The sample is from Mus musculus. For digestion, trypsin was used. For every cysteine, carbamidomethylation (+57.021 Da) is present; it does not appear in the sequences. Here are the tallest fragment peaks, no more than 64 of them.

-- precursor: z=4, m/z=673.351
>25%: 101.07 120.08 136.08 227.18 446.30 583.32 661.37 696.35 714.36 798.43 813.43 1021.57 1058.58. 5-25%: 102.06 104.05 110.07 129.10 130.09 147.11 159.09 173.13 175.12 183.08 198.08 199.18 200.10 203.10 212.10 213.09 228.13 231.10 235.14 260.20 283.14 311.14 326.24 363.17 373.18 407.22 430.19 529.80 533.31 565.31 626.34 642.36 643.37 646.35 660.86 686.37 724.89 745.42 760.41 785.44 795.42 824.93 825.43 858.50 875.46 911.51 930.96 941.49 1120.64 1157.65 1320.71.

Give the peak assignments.
Q immonium 101.07
a1 102.06
M immonium 104.05
H immonium 110.07
F immonium 120.08
y1-H2O 129.10
y1-NH3 130.09
Y immonium 136.08
y1 147.11
internal AQ 200.10
internal TE-CO 203.10
internal TE-H2O 213.09
internal VQ 228.13
internal TE 231.10
y2 260.20
internal AQY 363.17
b3 373.18
b7++ 407.22
internal QTEA 430.19
y8++ 529.80
y4 533.31
b5-H2O 565.31
b5 583.32
y10++ 660.86
y5 661.37
b6-H2O 696.35
b6 714.36
y11++ 724.89
y12++ 760.41
b7-H2O 795.42
y6 798.43
b7 813.43
y13++ 824.93
y20+++ 825.43
y14++ 875.46
y7 911.51
y15-NH3++ 930.96
b8 941.49
y8 1058.58
y9 1157.65
y10 1320.71

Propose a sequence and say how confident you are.
ESRPLMVQTEAQYVFLHQCILK (prob. 99%)
Probably mixed in: ILVYLVQEITR, 2+, precursor 673.91. Ions: y1 175.12, b2 227.18, b3 326.24, y5 646.35, y6 745.42, y7 858.50, y8 1021.57, y9 1120.64